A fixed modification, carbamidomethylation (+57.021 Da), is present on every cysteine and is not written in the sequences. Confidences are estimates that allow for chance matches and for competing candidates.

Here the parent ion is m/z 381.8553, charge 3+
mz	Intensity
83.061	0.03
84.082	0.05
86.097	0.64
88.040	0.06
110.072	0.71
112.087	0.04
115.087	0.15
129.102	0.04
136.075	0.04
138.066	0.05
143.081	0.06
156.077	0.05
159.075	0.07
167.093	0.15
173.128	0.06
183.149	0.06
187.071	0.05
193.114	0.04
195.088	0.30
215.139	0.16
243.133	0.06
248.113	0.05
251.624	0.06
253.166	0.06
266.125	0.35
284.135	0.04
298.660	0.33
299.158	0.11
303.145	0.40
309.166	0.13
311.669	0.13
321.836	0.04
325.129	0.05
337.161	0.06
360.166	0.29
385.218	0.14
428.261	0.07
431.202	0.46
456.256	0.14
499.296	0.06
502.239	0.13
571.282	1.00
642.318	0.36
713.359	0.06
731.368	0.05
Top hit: LRDADAAAGHF
Est. probability: 0.99
Mass error: -2.4 ppm
Matched intensity: 79%
Backbone bonds with an ion: 7 of 10
Peptide ends: one end was not made by the enzyme
Order taken from the database: L1-D3, H10-F11
Identified fragments: 86.097 Imm-L/I; 88.040 Imm-D; 110.072 Imm-H; 112.087 Imm-R-NH3; 115.087 internal AA-CO; 143.081 internal AA; 159.075 internal DA-CO; 167.093 internal GH-CO; 187.071 internal DA; 193.114 b3(2+); 195.088 internal GH; 251.624 y5(2+); 253.166 b2-NH3; 266.125 internal AGH; 303.145 y2; 337.161 internal AAGH; 360.166 y3; 385.218 b3; 428.261 a4; 431.202 y4; 456.256 b4; 502.239 y5; 571.282 b5; 642.318 b6; 713.359 b7

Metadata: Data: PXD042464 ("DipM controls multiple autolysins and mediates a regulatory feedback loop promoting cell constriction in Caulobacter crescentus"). The sample was sourced from Caulobacter vibrioides. The sample: strain: NA1000 derivative; material: cells; extract: anti-FLAG co-immunoprecipitation after formaldehyde crosslinking. Proteins were subjected to digestion with trypsin. Instrument = Q Exactive Plus; fragmentation = HCD.